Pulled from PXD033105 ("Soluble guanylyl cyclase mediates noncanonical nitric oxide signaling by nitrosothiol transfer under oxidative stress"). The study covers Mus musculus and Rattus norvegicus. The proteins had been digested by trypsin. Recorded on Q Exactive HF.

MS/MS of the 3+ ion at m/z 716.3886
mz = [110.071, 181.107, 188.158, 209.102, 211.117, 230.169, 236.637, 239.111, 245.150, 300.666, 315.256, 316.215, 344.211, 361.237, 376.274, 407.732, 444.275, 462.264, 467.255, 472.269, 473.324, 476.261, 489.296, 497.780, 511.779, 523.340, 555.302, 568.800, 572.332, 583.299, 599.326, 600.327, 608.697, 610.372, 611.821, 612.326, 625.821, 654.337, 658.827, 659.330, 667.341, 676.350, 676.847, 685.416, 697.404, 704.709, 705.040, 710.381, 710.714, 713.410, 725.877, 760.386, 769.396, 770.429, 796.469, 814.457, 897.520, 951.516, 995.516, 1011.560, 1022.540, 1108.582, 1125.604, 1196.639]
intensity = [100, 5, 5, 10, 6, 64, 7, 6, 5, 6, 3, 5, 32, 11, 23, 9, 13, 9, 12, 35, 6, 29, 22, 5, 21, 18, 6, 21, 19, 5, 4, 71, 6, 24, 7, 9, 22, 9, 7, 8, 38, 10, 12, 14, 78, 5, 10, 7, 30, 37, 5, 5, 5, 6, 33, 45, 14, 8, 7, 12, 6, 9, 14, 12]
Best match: [TMT6plex]-NQQITHANNTVSSFK[TMT6plex] (almost certain)
Modifications: a TMT 6/10/11-plex tag on the N-terminus and a TMT 6/10/11-plex tag on K15
Theoretical neutral mass: 2146.1537 Da
Share of listed intensity explained: 84%
Backbone bonds with an ion: 14 of 14
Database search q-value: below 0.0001
Observed mass: 2146.144 Da
Interpreted peaks:
immonium H: 110.071
int HA-CO: 181.107
int HA: 209.102
int TH-CO: 211.117
whole tag: 230.169
int TH: 239.111
a1: 316.215
b1: 344.211
y1: 376.274
a2: 444.275
b6-H2O 2+: 467.255
b2: 472.269
b6 2+: 476.261
b7 2+: 511.779
y2: 523.340
b8 2+: 568.800
a3: 572.332
b3-NH3: 583.299
b3: 600.327
y3: 610.372
b9 2+: 625.821
b10-H2O 2+: 667.341
b10 2+: 676.350
b10 2+ isotope: 676.847
a4: 685.416
y4: 697.404
precursor-H2O 3+: 710.381
precursor-NH3 3+: 710.714
b4: 713.410
b11 2+: 725.877
b12-H2O 2+: 760.386
b12 2+: 769.396
y5: 796.469
b5: 814.457
y6: 897.520
b6: 951.516
y7: 1011.560
y8-NH3: 1108.582
y8: 1125.604
y9: 1196.639